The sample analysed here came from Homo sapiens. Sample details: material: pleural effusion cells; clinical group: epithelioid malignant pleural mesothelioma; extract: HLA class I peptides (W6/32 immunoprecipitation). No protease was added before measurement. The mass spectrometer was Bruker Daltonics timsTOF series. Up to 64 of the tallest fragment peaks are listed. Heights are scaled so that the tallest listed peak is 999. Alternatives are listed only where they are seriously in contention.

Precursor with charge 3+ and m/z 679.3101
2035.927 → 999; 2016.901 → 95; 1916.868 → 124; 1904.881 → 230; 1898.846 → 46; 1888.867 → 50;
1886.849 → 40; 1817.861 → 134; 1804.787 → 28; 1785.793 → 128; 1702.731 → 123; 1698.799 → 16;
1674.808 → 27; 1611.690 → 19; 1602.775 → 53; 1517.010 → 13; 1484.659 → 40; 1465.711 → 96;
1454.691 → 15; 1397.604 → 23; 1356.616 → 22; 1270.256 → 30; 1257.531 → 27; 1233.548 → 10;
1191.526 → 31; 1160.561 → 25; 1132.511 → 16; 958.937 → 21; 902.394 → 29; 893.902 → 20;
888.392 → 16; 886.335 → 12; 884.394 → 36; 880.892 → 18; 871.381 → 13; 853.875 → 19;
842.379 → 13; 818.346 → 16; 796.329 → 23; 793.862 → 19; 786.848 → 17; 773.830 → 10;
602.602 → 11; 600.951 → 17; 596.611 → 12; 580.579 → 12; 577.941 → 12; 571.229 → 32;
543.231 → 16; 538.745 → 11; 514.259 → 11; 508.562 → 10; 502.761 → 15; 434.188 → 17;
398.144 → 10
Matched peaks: y13 (1465.711) | y14 +H (1602.775) | y17 +SGA (1817.861) | y18 +S (1904.881) | b6 (571.229) | b9 +GEE (886.335) | b13 (1257.531) | b16 +MWK (1702.731) | b17++ +T (902.394) | b18 +L (1916.868) | b18++ (958.937) | y18-H2O (1886.849) | b17-H2O (1785.793) | b18-H2O (1898.846) | a6 (543.231) | a18 (1888.867) | p (2035.927)
Call: MSSGAHGEEGSARMWKTLT, probability 0.99
PTMs: none | Calculated mass: 2034.9251 Da | Share of listed intensity explained: 74% | Cleavages seen: 9 of 18 | Protein match: Cytochrome c oxidase subunit 6A1, mitochondrial (COX6A1, P12074) | Position in protein: 24-42 | Protein's organism: Homo sapiens | Order taken from the database: S3-A5, G7-E9, G10-R13, M14-K16